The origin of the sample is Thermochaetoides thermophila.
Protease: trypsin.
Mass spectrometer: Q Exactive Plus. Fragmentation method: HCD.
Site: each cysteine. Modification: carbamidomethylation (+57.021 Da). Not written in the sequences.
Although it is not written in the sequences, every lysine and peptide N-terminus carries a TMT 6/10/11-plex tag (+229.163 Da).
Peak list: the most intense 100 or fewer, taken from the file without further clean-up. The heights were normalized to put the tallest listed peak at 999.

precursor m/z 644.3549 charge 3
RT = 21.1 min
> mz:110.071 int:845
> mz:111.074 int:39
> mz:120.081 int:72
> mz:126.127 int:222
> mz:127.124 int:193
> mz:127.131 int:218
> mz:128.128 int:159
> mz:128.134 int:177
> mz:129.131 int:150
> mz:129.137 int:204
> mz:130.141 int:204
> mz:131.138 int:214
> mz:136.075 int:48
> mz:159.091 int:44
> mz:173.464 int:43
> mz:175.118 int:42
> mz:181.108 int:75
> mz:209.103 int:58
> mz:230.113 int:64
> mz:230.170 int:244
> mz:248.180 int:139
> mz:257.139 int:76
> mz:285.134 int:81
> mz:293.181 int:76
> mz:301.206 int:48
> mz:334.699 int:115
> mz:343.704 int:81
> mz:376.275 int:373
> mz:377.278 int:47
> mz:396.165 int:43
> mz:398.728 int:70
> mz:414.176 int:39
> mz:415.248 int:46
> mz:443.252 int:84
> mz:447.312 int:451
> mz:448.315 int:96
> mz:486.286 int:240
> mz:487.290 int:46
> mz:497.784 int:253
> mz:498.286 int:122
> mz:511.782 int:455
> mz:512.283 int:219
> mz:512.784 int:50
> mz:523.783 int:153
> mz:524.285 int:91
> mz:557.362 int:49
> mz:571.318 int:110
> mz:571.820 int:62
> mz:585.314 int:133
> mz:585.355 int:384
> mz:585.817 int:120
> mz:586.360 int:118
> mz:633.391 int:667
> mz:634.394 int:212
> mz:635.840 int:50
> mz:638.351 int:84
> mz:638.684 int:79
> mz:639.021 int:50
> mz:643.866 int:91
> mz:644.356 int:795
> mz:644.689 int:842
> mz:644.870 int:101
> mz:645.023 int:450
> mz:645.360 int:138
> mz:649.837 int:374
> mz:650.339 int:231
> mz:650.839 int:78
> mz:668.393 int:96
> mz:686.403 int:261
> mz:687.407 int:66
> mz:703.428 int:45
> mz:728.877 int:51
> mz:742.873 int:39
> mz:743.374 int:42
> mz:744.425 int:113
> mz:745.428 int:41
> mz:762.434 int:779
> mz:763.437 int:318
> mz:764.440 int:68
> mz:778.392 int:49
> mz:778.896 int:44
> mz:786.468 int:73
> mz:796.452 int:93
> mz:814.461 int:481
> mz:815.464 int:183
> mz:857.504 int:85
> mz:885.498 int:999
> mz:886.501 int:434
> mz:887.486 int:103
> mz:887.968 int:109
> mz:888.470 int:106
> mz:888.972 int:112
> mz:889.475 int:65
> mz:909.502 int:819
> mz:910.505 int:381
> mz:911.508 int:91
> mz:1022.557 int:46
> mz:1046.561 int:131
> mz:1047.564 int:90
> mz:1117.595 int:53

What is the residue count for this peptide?
A total of 13 residues.

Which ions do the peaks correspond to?
110.07 [immonium H] | 111.07 [immonium H iso1] | 120.08 [immonium F] | 126.13 [reporter ion] | 127.12 [reporter ion] | 127.13 [reporter ion] | 128.13 [reporter ion] | 128.13 [reporter ion] | 129.13 [reporter ion] | 129.14 [reporter ion] | 130.14 [reporter ion] | 131.14 [reporter ion] | 159.09 [immonium W] | 181.11 [int AH-CO] | 209.10 [int AH] | 230.11 [int TQ] | 230.17 [intact tag] | 257.14 [int HF-CO] | 285.13 [int HF] | 301.21 [b1+] | 376.28 [y1+] | 377.28 [y1+ iso1] | 396.17 [int HFE-H2O] | 414.18 [int HFE] | 415.25 [b2+] | 447.31 [y2+] | 448.32 [y2+ iso1] | 486.29 [b3+] | 487.29 [b3+ iso1] | 511.78 [b8++] | 512.28 [b8++ iso1] | 512.78 [b8++ iso2] | 523.78 [y6++] | 524.29 [y6++ iso1] | 557.36 [a4+] | 585.31 [b9++] | 585.36 [b4+] | 585.82 [b9++ iso1] | 586.36 [b4+ iso1] | 633.39 [y3+] | 634.39 [y3+ iso1] | 638.35 [prec-H2O+++] | 638.68 [prec-H2O+++ iso1] | 639.02 [prec-H2O+++ iso2] | 644.36 [prec+++] | 644.69 [prec+++ iso1] | 645.02 [prec+++ iso2] | 645.36 [prec+++ iso3] | 649.84 [b10++] | 650.34 [b10++ iso1] | 650.84 [b10++ iso2] | 668.39 [b5-H2O+] | 686.40 [b5+] | 687.41 [b5+ iso1] | 742.87 [b11++] | 743.37 [b11++ iso1] | 744.43 [y4-H2O+] | 745.43 [y4-H2O+ iso1] | 762.43 [y4+] | 763.44 [y4+ iso1] | 764.44 [y4+ iso2] | 778.39 [b12++] | 778.90 [b12++ iso1] | 786.47 [a6+] | 796.45 [b6-H2O+] | 814.46 [b6+] | 815.46 [b6+ iso1] | 857.50 [a7+] | 885.50 [b7+] | 886.50 [b7+ iso1] | 909.50 [y5+] | 910.51 [y5+ iso1] | 911.51 [y5+ iso2] | 1022.56 [b8+] | 1046.56 [y6+] | 1047.56 [y6+ iso1] | 1117.60 [y7+]

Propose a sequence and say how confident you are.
{"ANAVTQAHFEWAK": "99%"}

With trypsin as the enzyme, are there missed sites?
None.

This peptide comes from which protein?
AAA+ ATPase domain-containing protein (CTHT_0001590, G0RZ38, Chaetomium thermophilum), residues 580 to 592.

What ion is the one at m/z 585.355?
That peak, m/z 585.355, is b4+: the first 4 residues (ANAV), charge 1+.

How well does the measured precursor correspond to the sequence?
The mass error is -2.0 ppm, as the calculated m/z is 644.3562.